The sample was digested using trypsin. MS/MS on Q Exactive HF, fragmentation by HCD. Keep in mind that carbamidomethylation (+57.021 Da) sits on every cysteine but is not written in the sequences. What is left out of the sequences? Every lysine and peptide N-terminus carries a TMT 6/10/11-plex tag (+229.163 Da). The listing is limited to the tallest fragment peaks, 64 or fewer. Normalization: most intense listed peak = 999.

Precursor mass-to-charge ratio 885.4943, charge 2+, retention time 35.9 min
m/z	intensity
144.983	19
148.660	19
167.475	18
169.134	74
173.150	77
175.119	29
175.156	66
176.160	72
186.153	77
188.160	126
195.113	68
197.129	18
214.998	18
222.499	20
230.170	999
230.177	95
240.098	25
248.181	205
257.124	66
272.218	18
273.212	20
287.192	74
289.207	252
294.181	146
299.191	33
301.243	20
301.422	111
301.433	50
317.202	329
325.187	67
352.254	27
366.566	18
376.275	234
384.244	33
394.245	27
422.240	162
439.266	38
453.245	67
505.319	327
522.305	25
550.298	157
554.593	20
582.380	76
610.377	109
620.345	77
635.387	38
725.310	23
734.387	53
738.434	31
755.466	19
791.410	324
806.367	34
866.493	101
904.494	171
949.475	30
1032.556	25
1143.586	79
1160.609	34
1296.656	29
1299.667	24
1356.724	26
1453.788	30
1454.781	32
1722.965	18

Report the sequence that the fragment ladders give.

Precursor m/z 885.4943, charge 2+, neutral mass 1768.974 Da.

Beginning at water plus a proton (19.018), read the y ions from the C-terminus:
y1 376.275: +357.257 = K(+229.16)
y2 505.319: +129.044 = E
y3 620.345: +115.026 = D
y4 734.387: +114.042 = N
y5 791.410: +57.023 = G
y6 904.494: +113.084 = L/I
y7 1032.556: +128.062 = Q
y8 1160.609: +128.053 = Q
y10 1356.724: +196.115 = a gap consistent with P + V
y11 1453.788: +97.064 = P
From the last y ion to the intact peptide (MH+): 316.19 = S with the terminal +229.16

b ions, from the N-terminus, starting at a proton (1.007):
b1 317.202: +316.195 = S with the terminal +229.16
b 610.377: +293.175 = a gap consistent with H + R
b 738.434: +128.057 = Q
b 866.493: +128.059 = Q

Sequence with mass gaps: SP<gap 196.115>QQLGNDEK. L stands for leucine or isoleucine, which have the same mass.

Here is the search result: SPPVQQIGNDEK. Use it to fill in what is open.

196.115 Da is PV, whose residues add up to 196.121.
The whole peptide comes to 1768.973 Da, against 1768.974 measured.

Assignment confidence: 99%
Interpreted peaks: 230.170 [intact tag]; 289.207 [a1]; 294.181 [int PPV]; 317.202 [b1]; 325.187 [int PVQ]; 376.275 [y1]; 422.240 [int PPVQ]; 453.245 [int PVQQ]; 505.319 [y2]; 550.298 [int PPVQQ]; 582.380 [a4]; 610.377 [b4]; 620.345 [y3]; 734.387 [y4]; 738.434 [b5]; 791.410 [y5]; 866.493 [b6]; 904.494 [y6]; 1032.556 [y7]; 1143.586 [y8-17]; 1160.609 [y8]; 1356.724 [y10]; 1453.788 [y11]; 1454.781 [y11 iso1]